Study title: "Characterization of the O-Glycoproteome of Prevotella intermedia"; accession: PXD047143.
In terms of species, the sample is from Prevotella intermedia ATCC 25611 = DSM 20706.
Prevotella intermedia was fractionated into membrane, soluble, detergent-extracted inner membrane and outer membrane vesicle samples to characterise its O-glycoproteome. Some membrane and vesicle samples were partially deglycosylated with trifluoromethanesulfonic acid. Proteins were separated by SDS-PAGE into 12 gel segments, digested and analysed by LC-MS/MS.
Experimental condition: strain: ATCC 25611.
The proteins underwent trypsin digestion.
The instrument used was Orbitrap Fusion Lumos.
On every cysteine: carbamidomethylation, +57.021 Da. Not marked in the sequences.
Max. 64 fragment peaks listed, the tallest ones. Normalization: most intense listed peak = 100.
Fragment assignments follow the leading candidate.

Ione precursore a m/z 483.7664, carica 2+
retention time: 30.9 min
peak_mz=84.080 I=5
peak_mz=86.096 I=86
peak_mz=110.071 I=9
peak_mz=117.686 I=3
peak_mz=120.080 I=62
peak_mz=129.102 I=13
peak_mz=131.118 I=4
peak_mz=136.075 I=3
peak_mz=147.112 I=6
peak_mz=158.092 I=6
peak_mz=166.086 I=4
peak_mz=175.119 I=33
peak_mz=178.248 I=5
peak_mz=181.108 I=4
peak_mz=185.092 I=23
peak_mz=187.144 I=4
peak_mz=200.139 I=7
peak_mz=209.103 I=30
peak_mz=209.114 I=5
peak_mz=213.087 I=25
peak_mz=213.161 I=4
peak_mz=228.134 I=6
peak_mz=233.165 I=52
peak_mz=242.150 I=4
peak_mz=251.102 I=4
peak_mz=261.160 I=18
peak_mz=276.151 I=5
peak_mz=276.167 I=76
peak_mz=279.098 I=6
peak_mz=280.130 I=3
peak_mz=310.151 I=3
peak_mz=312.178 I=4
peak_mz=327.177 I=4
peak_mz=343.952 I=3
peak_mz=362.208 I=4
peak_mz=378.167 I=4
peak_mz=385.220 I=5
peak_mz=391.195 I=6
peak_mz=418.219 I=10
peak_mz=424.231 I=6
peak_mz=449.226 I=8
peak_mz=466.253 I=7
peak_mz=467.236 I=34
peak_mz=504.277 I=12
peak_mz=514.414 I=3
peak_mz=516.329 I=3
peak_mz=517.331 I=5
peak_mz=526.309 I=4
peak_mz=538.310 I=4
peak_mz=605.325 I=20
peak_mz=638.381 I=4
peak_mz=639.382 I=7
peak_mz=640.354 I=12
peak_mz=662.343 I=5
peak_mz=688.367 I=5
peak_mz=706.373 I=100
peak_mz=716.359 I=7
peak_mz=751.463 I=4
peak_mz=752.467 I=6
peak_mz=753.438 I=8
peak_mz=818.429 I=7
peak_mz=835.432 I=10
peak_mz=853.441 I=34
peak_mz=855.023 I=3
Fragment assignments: 706.373: y6, 86.096: L/I immonium, 276.167: y2, 120.080: F immonium, 233.165: a2, 853.441: y7, 175.119: y1, 605.325: y5, 261.160: b2, 504.277: y4, 418.219: y7-H2O++, 835.432: y7-H2O, 391.195: y3, 158.092: y1-NH3, 688.367: y6-H2O, 362.208: b3
Matches:
  IFTTLDTR (very strong, 99%)
Formula: C43H71N11O14 | Error: +0.1 ppm | Matched intensity: 61% | Cleavages seen: 7 of 7 | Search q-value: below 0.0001